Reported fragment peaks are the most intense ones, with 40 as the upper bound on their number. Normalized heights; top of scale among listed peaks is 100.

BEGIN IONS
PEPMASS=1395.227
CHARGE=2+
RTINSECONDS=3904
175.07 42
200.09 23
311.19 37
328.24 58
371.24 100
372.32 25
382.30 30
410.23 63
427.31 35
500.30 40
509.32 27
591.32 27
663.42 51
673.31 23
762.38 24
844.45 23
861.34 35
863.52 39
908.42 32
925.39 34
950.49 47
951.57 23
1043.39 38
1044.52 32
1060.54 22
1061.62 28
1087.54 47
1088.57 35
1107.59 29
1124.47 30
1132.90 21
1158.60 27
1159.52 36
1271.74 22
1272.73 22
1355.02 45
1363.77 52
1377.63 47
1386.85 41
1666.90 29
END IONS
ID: QAQVVM[Oxidation]HDQAPALIIAHSTVYEPVR
Confidence: very strong
Calculated mass: 2788.4330 Da; Intensity explained: 65%; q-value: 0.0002; Precursor neutral mass: 2788.439 Da; Order taken from the database: Q1-A2, H7-D8, Q9-A10, P11-I14, P23-V24
Peak annotations: 175.07 y1 | 200.09 b2 | 311.19 b3-NH3 | 328.24 b3 | 371.24 y3 | 372.32 y3 M+1 | 410.23 b4-NH3 | 427.31 b4 | 500.30 y4 | 509.32 b5-NH3 | 663.42 y5 | 673.31 b6 | 762.38 y6 | 863.52 y7 | 908.42 b8-NH3 | 925.39 b8 | 950.49 y8 | 951.57 y8 M+1 | 1087.54 y9 | 1088.57 y9 M+1 | 1107.59 b10-NH3 | 1124.47 b10 | 1132.90 y20(2+) | 1158.60 y10 | 1271.74 y11

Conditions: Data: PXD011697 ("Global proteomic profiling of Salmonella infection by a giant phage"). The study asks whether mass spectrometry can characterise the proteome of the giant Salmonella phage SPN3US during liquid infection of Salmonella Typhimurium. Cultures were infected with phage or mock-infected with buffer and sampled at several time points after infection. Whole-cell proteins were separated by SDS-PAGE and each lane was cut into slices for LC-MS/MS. Recorded for this sample: organism: Salmonella enterica serovar Typhimurium; material: cells; medium: M9CA medium with glucose. The sample was digested using trypsin. Spectra from Orbitrap Fusion Lumos. MS2 resolution: low (0.5 m/z tolerance).